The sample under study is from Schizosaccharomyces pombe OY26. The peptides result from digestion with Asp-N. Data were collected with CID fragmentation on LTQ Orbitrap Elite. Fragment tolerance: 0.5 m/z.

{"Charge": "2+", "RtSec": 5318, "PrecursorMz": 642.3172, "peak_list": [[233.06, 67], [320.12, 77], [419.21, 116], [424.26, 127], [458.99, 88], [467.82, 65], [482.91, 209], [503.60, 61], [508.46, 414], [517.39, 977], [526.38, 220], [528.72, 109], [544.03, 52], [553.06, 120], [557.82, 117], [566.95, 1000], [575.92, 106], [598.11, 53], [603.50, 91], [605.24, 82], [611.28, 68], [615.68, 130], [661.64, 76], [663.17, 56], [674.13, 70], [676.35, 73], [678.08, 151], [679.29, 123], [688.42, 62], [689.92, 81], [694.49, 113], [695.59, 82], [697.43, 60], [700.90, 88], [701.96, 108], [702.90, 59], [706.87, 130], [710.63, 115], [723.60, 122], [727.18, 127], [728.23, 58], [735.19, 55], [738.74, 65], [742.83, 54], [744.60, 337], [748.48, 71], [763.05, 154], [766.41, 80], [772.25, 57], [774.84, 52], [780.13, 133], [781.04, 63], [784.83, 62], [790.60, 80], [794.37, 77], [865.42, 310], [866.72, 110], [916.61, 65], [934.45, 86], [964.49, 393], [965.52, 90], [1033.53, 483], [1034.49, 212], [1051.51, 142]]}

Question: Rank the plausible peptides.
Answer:
  DRPYFSVVSVD (confidence 99%)

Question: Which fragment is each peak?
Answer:
* 233.06 = y(2)
* 320.12 = y(3)
* 419.21 = y(4)
* 482.91 = b(8)++
* 526.38 = b(9)++
* 575.92 = b(10)++ or y(10)-H2O++
* 605.24 = y(6)
* 748.48 = b(6)-H2O
* 766.41 = b(6)
* 865.42 = b(7)
* 964.49 = b(8)
* 965.52 = b(8) isotope
* 1033.53 = b(9)-H2O
* 1051.51 = b(9)

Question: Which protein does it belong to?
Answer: Glycerol-3-phosphate dehydrogenase [NAD(+)] 1 (gpd1, P21696), residues 210 to 220.